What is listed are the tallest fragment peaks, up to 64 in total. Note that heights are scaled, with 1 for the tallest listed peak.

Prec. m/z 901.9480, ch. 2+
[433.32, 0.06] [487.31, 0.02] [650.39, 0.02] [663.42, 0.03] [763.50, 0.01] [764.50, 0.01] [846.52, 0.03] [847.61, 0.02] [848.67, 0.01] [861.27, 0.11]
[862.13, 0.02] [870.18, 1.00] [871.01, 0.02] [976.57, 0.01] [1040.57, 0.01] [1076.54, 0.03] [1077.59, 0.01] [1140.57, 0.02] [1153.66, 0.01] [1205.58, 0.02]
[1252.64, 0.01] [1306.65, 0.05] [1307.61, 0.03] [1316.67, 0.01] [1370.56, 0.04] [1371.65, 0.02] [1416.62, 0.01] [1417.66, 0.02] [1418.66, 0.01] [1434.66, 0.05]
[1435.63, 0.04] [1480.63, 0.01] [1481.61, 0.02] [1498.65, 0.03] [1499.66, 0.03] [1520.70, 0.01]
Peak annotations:
433.32	b1
487.31	y5
650.39	y6
663.42	b3
1040.57	b6
1140.57	y10
1153.66	b7
1316.67	b8
1370.56	y12
1371.65	y12 iso1
Best candidate: [+304.2054]-QTETEM[+15.9949]LYGSAPR
Probability correct: 0.90
Mods: an iTRAQ 8-plex tag on the N-terminus and oxidation on M6; Error: -0.5 ppm; Share of listed intensity explained: 13%; Bonds covered: 5 of 12; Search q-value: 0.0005; Source protein: Protein regulator of cytokinesis 1 (Prc1, A0A8I6APJ5); Residues: 457-469; Observed mass: 1801.881 Da; Order not shown by the fragments: T2-E3, T4-M6, G9-R13

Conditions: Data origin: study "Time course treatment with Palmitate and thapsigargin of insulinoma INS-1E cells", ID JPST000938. The sample derives from Rattus rattus. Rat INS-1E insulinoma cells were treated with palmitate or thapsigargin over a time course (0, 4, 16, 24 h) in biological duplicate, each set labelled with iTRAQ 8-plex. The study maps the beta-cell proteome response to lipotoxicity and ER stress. Sample conditions: material: INS-1E insulinoma cells; strain: INS-1E. Digestion: trypsin. Peptides were fragmented with CID and the spectra were recorded on LTQ Orbitrap Velos. The fragment scans are low resolution (about ±0.5 m/z).